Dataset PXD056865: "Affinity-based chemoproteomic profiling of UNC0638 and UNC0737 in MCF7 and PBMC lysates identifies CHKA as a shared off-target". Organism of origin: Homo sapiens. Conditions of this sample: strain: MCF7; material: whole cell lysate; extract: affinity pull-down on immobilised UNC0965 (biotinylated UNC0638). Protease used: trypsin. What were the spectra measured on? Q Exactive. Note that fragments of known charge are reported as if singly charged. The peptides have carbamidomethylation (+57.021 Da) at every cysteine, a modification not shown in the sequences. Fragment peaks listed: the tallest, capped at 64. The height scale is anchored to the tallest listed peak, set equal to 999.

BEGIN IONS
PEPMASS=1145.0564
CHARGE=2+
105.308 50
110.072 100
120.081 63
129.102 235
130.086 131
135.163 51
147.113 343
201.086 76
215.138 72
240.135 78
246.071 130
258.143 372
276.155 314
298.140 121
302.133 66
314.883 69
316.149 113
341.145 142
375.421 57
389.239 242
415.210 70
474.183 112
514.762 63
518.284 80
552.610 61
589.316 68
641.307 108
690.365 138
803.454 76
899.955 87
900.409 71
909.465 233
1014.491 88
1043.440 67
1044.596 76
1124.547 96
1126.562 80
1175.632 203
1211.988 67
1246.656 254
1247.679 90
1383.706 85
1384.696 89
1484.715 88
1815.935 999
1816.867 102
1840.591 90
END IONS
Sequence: [Carbamyl]-DSLDPSFTHAMQLLTAEIEK - 0.85
Molecular formula: C99H157N25O35S; Error: -0.5 ppm; Protein: KH domain-containing, RNA-binding, signal transduction-associated protein 1 (KHDRBS1, Q07666); Location: 112-131; Organism: Homo sapiens; Neutral mass: 2288.098 Da
Fragment ions: 147.113 y(1), 276.155 y(2), 389.239 y(3), 518.284 y(4), 589.316 y(5), 690.365 y(6), 803.454 y(7), 1044.596 y(9), 1175.632 y(10), 1246.656 y(11), 1383.706 y(12), 1815.935 y(16), 246.071 b(2), 474.183 b(4), 1043.440 b(9), 129.102 y(1)-H2O, 130.086 y(1)-NH3, 258.143 y(2)-H2O, 899.955 y(16)-NH3^2, 341.145 b(3)-H2O, 201.086 int(AE), 215.138 int(LT), 298.140 int(SLD-H2O), 302.133 int(TAE), 316.149 int(SLD), 641.307 int(PSFTHA), 110.072 imm. H, 120.081 imm. F